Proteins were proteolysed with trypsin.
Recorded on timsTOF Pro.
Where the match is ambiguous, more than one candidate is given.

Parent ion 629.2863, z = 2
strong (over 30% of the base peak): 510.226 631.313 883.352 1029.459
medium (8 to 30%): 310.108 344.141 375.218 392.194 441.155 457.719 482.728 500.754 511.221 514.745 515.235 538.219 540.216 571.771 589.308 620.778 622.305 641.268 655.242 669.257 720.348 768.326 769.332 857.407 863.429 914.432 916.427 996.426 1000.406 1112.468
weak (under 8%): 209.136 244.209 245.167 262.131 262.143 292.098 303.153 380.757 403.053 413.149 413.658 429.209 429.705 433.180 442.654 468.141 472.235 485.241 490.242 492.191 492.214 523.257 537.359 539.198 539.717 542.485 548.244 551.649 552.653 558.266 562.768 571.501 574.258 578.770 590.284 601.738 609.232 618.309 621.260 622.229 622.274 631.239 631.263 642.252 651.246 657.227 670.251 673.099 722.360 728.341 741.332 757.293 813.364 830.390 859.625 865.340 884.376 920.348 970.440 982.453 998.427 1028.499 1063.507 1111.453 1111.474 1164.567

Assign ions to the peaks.
- y3 +LDK, 375.218
- y4 +N(+0.98), 490.242
- y5 +V, 589.308
- y6 +M, 720.348
- y7 +H, 857.407
- y7^2+, 429.209
- y8 +G, 914.432
- y8^2+, 457.719
- y9 +D, 1029.459
- y9^2+, 515.235
- y10^2+ +I, 571.771
- b3 +DID, 344.141
- b5 +GH, 538.219
- b6 +M, 669.257
- b7 +V, 768.326
- b8 +N(+0.98), 883.352
- b9 +L, 996.426
- b10 +D, 1111.474
- y4-18, 472.235
- y10-18^2+, 562.768
- b6-18, 651.246
- b8-18, 865.340
- b8-18^2+, 433.180
- a5, 510.226
- a6, 641.268
- p-17^2+, 620.778
- DGH internal, 310.108

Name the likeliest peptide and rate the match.
DIDGHMVN(+0.98)LDK
Assignment confidence: 0.99

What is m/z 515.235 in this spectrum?
The peak at m/z 515.235 is y9^2+: the last 9 residues (DGHMVNLDK), charge 2+.

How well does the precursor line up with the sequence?
The theoretical m/z is 629.2926, which gives an error of -10.1 ppm.

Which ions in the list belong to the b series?
b3, b5, b6, b7, b8, b9 and b10.